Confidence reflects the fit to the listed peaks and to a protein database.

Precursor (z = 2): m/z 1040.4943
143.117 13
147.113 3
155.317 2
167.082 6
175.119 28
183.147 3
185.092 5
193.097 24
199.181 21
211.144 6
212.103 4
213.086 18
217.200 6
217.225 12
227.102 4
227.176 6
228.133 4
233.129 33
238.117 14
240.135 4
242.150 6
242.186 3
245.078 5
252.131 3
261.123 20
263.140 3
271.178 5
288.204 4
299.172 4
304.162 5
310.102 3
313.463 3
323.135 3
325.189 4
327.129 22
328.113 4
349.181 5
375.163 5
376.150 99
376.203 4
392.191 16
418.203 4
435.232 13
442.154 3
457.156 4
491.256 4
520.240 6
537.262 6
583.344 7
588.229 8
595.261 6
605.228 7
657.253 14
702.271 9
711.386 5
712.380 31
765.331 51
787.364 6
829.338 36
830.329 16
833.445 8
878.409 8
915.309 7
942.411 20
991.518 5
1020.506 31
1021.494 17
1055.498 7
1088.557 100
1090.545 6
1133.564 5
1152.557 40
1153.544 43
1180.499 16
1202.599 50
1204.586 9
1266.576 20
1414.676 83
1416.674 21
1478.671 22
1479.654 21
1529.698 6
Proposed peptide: IIPYDPDNPLISM(ox)C(cam)PYR
P(correct): 0.99
Modified residues: oxidation on M13 and carbamidomethylation on C14; Molecular formula: C93H142N22O28S2; Calculated monoisotopic mass: 2078.9805 Da; Precursor mass error: -3.1 ppm; Share of listed intensity explained: 42%; Protein: Decorin (Dcn, P28654); Taxon: Mus musculus; Observed mass: 2078.974 Da; Termini: one end was not made by the enzyme
Explained peaks: 175.119 [y1] | 199.181 [a2] | 227.176 [b2] | 418.203 [y3-NH3] | 435.232 [y3] | 595.261 [y4] | 765.331 [y6-CH4SO] | 829.338 [y6] | 942.411 [y7] | 1055.498 [y8] | 1088.557 [y9-CH4SO] | 1152.557 [y9] | 1202.599 [y10-CH4SO] | 1266.576 [y10] | 1414.676 [y12-CH4SO] | 1478.671 [y12] | 1529.698 [y13-CH4SO]

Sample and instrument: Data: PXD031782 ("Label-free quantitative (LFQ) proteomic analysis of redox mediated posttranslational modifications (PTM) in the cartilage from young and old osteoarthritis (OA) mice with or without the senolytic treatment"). Sample organism: Mus musculus. Recorded for this sample: strain: C57BL/6; material: knee joint cartilage; health: osteoarthritis (anterior cruciate ligament transection). Digestion of the proteins employed trypsin. Acquired on Q Exactive HF.